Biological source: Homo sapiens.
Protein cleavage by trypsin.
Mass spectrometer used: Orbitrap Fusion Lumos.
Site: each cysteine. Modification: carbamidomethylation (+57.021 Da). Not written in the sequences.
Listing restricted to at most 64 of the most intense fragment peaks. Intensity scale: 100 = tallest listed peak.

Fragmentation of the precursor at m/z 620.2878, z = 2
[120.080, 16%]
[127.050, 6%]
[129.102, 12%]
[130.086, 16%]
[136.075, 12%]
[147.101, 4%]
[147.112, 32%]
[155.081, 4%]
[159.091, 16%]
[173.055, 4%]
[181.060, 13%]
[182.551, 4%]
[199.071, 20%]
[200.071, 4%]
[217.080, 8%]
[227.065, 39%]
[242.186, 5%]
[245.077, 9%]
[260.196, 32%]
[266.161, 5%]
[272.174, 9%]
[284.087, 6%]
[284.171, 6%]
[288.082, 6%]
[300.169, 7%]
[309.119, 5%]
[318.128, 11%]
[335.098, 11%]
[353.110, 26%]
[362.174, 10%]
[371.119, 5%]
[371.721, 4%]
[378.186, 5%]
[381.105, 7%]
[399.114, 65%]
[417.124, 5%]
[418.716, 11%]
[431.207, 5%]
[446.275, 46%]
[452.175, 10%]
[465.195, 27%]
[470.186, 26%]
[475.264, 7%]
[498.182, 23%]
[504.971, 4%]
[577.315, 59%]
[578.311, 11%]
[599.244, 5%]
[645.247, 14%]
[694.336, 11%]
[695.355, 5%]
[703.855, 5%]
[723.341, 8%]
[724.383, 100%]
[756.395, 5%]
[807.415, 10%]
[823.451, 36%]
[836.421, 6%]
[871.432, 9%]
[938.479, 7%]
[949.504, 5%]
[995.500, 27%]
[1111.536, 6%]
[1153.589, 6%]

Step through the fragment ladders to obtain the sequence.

Charge 2+ and m/z 620.2878 put the neutral mass of the precursor at 1238.561 Da.

y ions in order from the C-terminus, measured from water plus a proton (19.018):
y1 147.112: +128.094 = K
y2 260.196: +113.084 = L/I
y3 446.275: +186.079 = W
y4 577.315: +131.040 = M
y5 724.383: +147.068 = F
y6 823.451: +99.068 = V
y7 938.479: +115.028 = D
y8 995.500: +57.021 = G
Subtracting the last y ion from MH+: 244.07 = a mass that would fit D + E, or M(+15.99) + P

b ions read from the N-terminal end; the starting point is a proton (1.007):
b2 245.077: +244.070 = a mass that would fit D + E, or M(+15.99) + P
b4 417.124: +172.047 = a mass that would fit D + G

That gives [gap 244.070]GDVFMWLK; these steps do not settle the rest. L stands for leucine or isoleucine, which have the same mass.

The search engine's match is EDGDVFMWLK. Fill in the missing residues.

The gap of 244.070 is ED, calculated 244.070.
The whole peptide comes to 1238.564 Da, against 1238.561 measured.

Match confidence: 99%
Ions assigned: {"imm F": 120.08, "y1-H2O": 129.10, "y1-NH3": 130.09, "y1": 147.11, "imm W": 159.09, "internal DG": 173.06, "a2": 217.08, "b2-H2O": 227.07, "y2-H2O": 242.19, "b2": 245.08, "y2": 260.20, "internal WL-CO": 272.17, "b3-H2O": 284.09, "internal DGD": 288.08, "internal WL": 300.17, "internal MW": 318.13, "internal VFM": 378.19, "b4-H2O": 399.11, "b4": 417.12, "internal MWL": 431.21, "y3": 446.28, "internal FMW": 465.20, "b5-H2O": 498.18, "y4": 577.32, "b6-H2O": 645.25, "y5": 724.38, "y6": 823.45, "y7": 938.48, "y8": 995.50}